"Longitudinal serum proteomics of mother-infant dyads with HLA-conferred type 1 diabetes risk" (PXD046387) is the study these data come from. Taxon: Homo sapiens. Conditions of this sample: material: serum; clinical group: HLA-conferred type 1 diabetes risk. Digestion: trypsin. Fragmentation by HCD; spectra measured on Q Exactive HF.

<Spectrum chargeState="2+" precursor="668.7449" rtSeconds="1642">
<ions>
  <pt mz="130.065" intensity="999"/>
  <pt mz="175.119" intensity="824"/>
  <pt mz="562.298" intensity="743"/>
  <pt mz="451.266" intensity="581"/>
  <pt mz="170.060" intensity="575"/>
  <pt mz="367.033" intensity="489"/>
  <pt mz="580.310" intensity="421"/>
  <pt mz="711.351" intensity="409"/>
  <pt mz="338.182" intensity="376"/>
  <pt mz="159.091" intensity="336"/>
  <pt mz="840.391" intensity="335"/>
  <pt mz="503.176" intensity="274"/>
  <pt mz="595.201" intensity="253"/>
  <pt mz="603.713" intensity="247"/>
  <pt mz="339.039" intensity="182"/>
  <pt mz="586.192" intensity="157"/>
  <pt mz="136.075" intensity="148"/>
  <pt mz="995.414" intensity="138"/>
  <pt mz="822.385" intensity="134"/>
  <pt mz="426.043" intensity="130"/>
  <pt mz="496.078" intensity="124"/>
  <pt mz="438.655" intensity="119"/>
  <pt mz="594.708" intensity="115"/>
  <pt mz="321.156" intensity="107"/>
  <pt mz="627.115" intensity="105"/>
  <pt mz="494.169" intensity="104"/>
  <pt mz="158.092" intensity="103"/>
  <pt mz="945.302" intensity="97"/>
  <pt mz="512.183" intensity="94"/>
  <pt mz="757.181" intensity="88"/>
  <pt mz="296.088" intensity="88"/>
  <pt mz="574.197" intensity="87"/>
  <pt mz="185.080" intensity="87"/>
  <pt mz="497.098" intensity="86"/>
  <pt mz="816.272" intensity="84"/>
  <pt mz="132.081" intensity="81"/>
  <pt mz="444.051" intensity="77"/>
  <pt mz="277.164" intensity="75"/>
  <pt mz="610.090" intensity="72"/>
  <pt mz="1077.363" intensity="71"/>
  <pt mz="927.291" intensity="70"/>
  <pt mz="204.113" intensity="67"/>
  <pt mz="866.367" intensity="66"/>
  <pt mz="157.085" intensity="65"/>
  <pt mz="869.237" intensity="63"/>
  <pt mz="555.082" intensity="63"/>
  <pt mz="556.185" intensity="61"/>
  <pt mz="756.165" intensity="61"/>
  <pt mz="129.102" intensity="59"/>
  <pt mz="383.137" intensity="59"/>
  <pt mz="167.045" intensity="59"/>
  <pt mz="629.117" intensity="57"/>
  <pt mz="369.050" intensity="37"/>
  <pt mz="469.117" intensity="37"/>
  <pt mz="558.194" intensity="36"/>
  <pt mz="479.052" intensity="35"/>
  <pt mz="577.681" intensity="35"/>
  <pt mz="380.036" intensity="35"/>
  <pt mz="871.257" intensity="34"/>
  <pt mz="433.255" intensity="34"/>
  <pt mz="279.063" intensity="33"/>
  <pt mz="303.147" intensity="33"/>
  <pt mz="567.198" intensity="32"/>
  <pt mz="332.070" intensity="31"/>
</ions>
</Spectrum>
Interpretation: WQEEMELYR with an iron(III) ion in place of three protons (+52.911 Da); the site is not settled (prob. 0.90)
Taxon: Homo sapiens
What each peak is: 175.119 [y1] | 338.182 [y2] | 451.266 [y3] | 580.310 [y4] | 711.351 [y5] | 840.391 [y6] | 497.098 [b3] | 757.181 [b5] | 158.092 [y1-NH3] | 321.156 [y2-NH3] | 433.255 [y3-H2O] | 562.298 [y4-H2O] | 822.385 [y6-H2O] | 567.198 [y8-NH3++] | 136.075 [Y immonium] | 159.091 [W immonium]